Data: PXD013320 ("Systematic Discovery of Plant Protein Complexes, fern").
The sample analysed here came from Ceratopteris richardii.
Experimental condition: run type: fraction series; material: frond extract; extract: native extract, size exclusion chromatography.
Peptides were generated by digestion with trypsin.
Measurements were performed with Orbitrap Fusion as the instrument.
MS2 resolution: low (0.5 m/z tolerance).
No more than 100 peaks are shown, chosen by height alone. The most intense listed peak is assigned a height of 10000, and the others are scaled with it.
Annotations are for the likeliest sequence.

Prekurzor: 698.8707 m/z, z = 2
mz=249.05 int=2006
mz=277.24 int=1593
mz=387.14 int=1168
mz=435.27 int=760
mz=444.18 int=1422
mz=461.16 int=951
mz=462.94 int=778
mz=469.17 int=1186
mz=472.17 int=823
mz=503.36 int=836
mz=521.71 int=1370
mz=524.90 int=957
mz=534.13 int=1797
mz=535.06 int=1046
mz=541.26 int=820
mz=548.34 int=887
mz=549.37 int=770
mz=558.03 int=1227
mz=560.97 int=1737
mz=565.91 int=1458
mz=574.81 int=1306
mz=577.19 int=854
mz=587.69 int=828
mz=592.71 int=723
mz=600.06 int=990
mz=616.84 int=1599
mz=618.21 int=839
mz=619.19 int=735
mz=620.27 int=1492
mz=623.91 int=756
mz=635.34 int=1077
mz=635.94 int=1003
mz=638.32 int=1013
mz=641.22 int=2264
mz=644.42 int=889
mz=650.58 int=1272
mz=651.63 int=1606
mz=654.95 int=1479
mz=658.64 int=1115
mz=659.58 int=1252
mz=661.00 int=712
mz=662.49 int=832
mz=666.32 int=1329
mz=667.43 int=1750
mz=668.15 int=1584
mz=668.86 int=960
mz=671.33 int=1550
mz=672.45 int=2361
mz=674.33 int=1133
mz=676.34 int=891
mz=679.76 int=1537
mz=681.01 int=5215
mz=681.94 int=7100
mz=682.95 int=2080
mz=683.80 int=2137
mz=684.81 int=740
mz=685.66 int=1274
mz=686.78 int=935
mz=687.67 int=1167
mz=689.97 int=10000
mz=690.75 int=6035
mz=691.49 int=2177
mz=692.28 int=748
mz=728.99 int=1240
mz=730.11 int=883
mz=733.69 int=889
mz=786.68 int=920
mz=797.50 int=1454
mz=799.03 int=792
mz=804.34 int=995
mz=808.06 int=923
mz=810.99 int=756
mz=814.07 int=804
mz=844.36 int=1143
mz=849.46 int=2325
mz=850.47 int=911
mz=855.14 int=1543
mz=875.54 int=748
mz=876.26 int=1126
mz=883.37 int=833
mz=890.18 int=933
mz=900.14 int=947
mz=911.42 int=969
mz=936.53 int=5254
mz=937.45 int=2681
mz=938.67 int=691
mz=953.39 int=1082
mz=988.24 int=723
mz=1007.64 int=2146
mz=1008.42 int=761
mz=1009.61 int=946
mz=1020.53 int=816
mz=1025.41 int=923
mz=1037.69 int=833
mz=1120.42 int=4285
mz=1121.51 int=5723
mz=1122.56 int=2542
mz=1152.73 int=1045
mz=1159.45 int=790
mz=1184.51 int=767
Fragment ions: 849.46 is y7, 936.53 is y8 +S, 1007.64 is y9 +A, 1120.42 is y10 +L, 560.97 is y10^2, 277.24 is b2 +YI, 461.16 is b4 +LA, 548.34 is b5 +S, 1121.51 is b10, 249.05 is a2, 689.97 is precursor-H2O^2, 850.47 is y7 M+1, 1122.56 is b10 M+1
Suggested sequence: YILASPYEALEK
Confidence: high, 99%
Other possibilities: none in contention
Modifications: none; Molecular formula: C66H101N13O20; Calculated mass: 1395.7286 Da; Precursor mass error: -1.2 ppm; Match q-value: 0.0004; Protein match: Photolyase/cryptochrome alpha/beta domain-containing protein (KP509_29G036100, A0A8T2R8E2); Residues: 384-395; Neutral mass: 1395.727 Da; Stretches of unproven order: Y1-I2, P6-L10, E11-K12